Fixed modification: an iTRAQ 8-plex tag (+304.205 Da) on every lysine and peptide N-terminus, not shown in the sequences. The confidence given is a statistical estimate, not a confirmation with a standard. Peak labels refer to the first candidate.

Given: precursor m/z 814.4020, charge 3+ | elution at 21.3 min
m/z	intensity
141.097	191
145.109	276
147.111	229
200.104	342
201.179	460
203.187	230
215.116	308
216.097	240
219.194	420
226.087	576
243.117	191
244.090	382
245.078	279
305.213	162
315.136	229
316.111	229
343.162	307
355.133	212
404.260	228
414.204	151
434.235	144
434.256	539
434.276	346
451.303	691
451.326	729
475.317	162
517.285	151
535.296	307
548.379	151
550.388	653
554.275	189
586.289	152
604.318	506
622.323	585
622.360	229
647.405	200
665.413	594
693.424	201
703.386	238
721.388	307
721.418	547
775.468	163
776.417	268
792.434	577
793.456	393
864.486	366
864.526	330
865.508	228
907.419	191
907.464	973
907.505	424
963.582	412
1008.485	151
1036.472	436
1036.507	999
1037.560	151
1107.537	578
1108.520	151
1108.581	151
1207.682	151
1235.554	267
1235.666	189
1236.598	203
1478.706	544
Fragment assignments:
ion	m/z
y1 +K	451.326
y2 +V	550.388
y3 +D	665.413
y4 +Q	793.456
y5 +A	864.526
y6 +V	963.582
y10 2+	703.386
b1 +E	434.256
b2 +T	535.296
b3 +S	622.323
b4 +V	721.418
b5 +A	792.434
b6 +D	907.464
b7 +E	1036.507
b8 +A	1107.537
b11 +QNE	1478.706
y3-H2O	647.405
y4-H2O	775.468
b2-H2O	517.285
b3-H2O	604.318
int. AQ	200.104
int. DE	245.078
int. ADE	316.111
int. NEV	343.162
intact tag	305.213
Ranked matches:
- ETSVADEAQNEVAQDVK: 0.99
Chemical formula: C88[13C]14H169N27[15N]2O39
Theoretical neutral mass: 2440.2543 Da
Precursor error: -28.7 ppm
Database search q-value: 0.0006
Measured neutral mass: 2440.184 Da
Stretches of unproven order: Q9-E11

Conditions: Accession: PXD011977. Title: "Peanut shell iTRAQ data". The sample originates from Arachis hypogaea. Sample conditions: run type: fraction series; material: shell; extract: high-pH reversed-phase peptide fraction; itraq channels: mixed treatment conditions. Proteins were proteolysed with trypsin. What were the spectra measured on? TripleTOF 5600.